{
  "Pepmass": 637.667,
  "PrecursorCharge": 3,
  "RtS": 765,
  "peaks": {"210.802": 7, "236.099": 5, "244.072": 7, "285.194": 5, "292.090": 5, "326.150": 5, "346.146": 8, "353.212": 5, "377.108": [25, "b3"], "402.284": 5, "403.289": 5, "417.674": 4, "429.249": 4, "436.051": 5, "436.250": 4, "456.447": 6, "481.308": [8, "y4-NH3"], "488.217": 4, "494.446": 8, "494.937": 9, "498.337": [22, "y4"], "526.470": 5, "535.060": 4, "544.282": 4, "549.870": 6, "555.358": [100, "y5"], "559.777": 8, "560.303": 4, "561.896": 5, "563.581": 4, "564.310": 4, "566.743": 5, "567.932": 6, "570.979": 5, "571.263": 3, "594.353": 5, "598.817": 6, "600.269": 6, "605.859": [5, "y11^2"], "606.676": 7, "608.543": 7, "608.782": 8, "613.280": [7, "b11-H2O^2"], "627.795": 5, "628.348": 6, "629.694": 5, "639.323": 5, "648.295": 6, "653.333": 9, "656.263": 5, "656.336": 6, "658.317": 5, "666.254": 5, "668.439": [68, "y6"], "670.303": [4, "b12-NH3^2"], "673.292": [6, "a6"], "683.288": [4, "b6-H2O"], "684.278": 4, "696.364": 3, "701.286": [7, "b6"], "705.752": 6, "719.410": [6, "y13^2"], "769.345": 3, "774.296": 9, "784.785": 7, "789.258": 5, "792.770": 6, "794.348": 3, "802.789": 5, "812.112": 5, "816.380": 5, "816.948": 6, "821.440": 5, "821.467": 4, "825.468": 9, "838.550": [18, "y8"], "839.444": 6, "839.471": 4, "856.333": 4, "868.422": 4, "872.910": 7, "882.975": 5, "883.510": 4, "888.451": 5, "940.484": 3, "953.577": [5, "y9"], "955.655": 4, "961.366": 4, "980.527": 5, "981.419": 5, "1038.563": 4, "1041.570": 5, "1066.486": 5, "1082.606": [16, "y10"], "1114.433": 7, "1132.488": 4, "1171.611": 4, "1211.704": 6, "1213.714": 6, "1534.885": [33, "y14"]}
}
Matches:
  M(+15.99)DNPNIKEDGILGPIIR | 0.99
Modifications: oxidation on M1 | Molecular formula: C82H139N23O27S

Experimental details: Digestion enzyme: trypsin.